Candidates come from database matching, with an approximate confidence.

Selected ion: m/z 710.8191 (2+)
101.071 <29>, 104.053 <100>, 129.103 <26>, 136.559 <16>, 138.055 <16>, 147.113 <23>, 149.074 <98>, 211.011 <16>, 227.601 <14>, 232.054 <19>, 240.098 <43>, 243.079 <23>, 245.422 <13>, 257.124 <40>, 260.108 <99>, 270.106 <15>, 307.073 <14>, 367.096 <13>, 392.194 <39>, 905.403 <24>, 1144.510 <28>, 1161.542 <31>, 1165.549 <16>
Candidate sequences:
* MQQQEQQQGGMK (90%)
Calculated monoisotopic mass: 1419.6235 Da; Precursor mass error: +0.1 ppm; Matched intensity: 61%; Source protein: PTS system mannitol-specific EIICB component (mtlA, P42956); Location: 1-12; Stretches of unproven order: M1-Q2, E5-Q8, G9-M11
Annotation:
101.071,imm. Q
104.053,imm. M
129.103,y1-H2O
147.113,y1
243.079,b2-NH3
257.124,internal-QQ
260.108,b2
392.194,y4
905.403,y8
1144.510,y10-NH3
1161.542,y10

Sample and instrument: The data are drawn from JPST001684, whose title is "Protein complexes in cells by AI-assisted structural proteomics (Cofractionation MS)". This sample is of Bacillus subtilis subsp. subtilis str. 168 origin. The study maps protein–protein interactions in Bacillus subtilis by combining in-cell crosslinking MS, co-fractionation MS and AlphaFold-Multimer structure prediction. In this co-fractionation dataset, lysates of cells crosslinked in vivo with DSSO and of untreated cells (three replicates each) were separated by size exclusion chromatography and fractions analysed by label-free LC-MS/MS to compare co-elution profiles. The sample: strain: 168. Protein cleavage by trypsin. Run on Q Exactive.